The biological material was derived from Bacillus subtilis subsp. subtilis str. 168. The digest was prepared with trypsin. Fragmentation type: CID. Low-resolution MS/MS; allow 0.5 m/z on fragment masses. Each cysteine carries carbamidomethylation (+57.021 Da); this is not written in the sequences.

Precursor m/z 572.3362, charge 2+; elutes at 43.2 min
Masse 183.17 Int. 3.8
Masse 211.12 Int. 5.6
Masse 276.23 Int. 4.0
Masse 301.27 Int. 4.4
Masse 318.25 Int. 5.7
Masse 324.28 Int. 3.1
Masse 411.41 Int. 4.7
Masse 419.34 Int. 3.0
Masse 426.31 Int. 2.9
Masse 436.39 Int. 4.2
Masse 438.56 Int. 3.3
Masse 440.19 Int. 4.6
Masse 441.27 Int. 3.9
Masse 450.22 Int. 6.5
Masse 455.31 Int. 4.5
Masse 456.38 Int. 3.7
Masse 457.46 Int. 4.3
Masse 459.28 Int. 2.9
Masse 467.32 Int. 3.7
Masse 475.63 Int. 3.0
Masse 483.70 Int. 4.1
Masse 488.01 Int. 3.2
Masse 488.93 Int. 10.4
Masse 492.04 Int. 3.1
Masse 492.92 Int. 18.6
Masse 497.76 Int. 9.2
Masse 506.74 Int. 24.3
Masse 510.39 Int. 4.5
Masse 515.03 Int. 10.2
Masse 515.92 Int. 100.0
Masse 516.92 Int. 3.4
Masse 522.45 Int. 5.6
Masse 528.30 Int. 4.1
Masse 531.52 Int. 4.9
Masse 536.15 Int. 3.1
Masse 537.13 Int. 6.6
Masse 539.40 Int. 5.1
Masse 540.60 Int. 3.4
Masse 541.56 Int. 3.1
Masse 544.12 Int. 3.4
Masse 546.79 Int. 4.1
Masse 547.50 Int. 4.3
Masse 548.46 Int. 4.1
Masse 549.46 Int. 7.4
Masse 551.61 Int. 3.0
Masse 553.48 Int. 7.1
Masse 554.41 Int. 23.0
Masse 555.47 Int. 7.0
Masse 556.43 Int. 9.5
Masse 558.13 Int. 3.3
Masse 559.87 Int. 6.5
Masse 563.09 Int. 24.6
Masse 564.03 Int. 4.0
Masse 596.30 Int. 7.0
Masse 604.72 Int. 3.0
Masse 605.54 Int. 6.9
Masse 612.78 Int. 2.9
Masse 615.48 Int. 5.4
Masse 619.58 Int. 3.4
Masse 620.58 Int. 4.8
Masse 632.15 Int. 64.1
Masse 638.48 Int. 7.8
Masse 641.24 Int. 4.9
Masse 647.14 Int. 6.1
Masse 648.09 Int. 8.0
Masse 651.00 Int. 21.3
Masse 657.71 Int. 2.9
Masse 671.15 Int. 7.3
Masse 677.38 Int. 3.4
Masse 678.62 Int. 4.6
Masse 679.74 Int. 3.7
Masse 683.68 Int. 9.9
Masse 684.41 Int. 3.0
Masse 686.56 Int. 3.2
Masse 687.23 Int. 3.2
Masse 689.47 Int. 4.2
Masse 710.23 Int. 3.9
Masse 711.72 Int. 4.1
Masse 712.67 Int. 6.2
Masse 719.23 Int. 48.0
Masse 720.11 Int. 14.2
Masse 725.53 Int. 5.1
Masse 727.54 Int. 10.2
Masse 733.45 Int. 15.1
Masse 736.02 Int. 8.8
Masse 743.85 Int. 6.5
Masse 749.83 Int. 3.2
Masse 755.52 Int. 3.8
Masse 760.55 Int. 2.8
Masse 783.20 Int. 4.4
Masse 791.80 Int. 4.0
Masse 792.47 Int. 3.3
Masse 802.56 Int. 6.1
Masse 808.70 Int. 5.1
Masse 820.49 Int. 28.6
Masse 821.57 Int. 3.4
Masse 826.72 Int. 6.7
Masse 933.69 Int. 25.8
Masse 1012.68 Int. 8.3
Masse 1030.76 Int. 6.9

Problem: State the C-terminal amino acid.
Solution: Leucine or isoleucine, symbol L/I.

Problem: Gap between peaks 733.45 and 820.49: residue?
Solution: The spacing of 87.04 matches serine (S), whose residue mass is 87.03.

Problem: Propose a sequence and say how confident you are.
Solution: LPLSKVSTWL
P(correct): 0.99

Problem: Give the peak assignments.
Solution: y9²⁺ = 515.92, y7 = 820.49, y8 = 933.69, y6 = 733.45, b9 = 1012.68, b6 = 638.48, y7-H2O = 802.56, y2 = 318.25, b5-NH3 = 522.45, b2 = 211.12, b5 = 539.40, b7 = 725.53, b6-H2O = 620.58, b4 = 411.41, a2 = 183.17, y7 isotope = 821.57, b3 = 324.28, y3 = 419.34

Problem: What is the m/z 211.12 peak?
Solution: What appears at m/z 211.12 is b2, namely the first 2 residues (LP), charge 1+.